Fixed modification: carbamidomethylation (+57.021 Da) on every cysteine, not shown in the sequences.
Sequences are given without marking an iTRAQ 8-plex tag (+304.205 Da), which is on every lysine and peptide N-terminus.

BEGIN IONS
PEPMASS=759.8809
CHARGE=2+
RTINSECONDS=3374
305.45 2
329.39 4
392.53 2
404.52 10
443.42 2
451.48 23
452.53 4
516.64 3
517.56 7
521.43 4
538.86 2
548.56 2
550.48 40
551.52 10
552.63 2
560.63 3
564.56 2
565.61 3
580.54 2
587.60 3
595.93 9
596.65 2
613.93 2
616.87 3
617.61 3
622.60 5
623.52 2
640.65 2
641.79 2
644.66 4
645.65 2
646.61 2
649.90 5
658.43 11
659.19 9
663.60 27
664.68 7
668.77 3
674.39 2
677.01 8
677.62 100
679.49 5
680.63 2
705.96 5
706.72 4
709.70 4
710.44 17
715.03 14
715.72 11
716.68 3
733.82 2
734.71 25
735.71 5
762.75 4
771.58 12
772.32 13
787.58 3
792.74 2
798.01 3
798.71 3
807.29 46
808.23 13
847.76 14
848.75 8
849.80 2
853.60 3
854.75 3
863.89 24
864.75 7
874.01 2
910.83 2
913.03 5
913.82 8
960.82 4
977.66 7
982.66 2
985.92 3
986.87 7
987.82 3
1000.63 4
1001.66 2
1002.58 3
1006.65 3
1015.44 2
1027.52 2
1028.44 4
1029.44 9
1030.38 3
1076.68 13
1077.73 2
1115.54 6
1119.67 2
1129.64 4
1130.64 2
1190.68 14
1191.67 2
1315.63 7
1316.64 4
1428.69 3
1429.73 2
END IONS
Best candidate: VLGCNEVNYF, probability 90%
Modified residues: only the fixed ones | Monoisotopic mass: 1517.7491 Da | Precursor mass error: -1.2 ppm | Measured neutral mass: 1517.747 Da | Order not shown by the fragments: G3-C4, N5-E6, Y9-F10
Matched peaks: 329.39 y(2), 404.52 b(1), 443.42 y(3), 517.56 b(2), 734.71 b(4), 735.71 b(4) M+1, 960.82 b(6)-NH3, 977.66 b(6), 1002.58 y(8), 1076.68 b(7), 1077.73 b(7) M+1, 1115.54 y(9), 1190.68 b(8), 1191.67 b(8) M+1

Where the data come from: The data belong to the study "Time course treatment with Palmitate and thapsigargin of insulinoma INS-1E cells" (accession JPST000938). The sample under study is from Rattus rattus. Sample details: material: INS-1E insulinoma cells; strain: INS-1E. Protein digestion was performed with trypsin. Spectra from LTQ Orbitrap Velos, fragmentation method CID. MS2 resolution: low (0.5 m/z tolerance).